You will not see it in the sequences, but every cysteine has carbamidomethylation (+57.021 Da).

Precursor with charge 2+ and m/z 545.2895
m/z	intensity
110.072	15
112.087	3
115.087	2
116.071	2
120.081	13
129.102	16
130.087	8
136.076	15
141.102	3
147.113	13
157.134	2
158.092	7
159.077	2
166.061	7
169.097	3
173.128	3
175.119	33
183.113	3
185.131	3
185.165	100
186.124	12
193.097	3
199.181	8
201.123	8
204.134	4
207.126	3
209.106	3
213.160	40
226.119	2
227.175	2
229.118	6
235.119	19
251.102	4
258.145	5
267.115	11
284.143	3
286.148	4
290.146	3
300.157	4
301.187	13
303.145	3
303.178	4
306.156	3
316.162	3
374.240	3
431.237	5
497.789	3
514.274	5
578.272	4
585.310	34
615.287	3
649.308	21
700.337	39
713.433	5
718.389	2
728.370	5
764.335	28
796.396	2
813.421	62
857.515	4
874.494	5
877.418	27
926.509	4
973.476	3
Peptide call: VIIDAM(ox)QQR
Confidence in the match: 0.99
Chemical formula: C45H80N14O15S
Error: -0.4 ppm
Intensity explained: 66%
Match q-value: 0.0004
Neutral mass: 1088.564 Da
Order not shown by the fragments: V1-I2
Assignments: 185.165 a2, 813.421 y7-CH4SO, 213.160 b2, 700.337 y6-CH4SO, 585.310 y5-CH4SO, 175.119 y1, 764.335 y6, 877.418 y7, 649.308 y5, 199.181 internal-II-CO, 201.123 internal-ID-CO, 158.092 y1-NH3, 229.118 internal-ID, 431.237 y3, 514.274 y4-CH4SO, 286.148 y2-NH3, 303.178 y2, 578.272 y4, 300.157 internal-IDA, 926.509 y8-CH4SO, 973.476 y8-NH3, 112.087 imm(R-NH3), 227.175 internal-II

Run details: The study's record names Spodoptera frugiperda and Trichoplusia ni. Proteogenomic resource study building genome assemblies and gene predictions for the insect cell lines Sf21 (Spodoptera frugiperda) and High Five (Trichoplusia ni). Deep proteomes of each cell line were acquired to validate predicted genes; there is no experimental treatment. Experimental condition: strain: Sf21; material: cells; extract: tryptic peptides, high pH reversed-phase prefractionated; method: MaxQuant Andromeda peak list, HCD FTMS. The enzyme used for digestion was trypsin. Note that fragments of known charge are reported as if singly charged.